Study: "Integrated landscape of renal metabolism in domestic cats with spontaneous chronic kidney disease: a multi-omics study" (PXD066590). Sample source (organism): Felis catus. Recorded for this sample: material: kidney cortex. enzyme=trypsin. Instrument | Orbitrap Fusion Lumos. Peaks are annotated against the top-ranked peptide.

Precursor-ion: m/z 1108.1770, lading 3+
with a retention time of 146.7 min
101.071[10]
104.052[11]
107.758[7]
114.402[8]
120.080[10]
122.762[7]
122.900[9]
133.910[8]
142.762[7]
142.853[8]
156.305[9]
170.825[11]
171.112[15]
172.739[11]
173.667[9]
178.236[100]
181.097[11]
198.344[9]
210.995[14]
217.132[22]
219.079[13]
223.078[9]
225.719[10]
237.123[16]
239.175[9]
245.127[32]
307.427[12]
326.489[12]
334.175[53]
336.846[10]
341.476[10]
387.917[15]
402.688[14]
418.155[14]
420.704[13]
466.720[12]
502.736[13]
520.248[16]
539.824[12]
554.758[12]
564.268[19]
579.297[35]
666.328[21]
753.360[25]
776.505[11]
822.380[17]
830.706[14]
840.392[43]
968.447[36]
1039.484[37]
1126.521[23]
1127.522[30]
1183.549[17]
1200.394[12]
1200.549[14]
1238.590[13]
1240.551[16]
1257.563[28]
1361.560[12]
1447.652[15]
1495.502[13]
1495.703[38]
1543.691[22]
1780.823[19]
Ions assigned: y2 at 237.123, y3 at 334.175, y10 at 1183.549, b3 at 579.297, b4 at 666.328, b5 at 753.360, b6 at 840.392, b7 at 968.447, b8 at 1039.484, b9 at 1126.521, b10 at 1257.563, b13 at 1543.691, b6-18 at 822.380, imm. Q at 101.071, imm. M at 104.052, imm. F at 120.080, b9 M+1 at 1127.522
Peptide call: (tmt)-DSFSSSQASMASQPTSPDVYRDPFGNPFA, 90%
Elemental formula: C142[13C]4H213N36[15N]O50S
Calculated monoisotopic mass: 3321.5087 Da
Precursor mass error: +0.1 ppm
Explained intensity: 38%
Taxon: Felis catus
Measured neutral mass: 3321.509 Da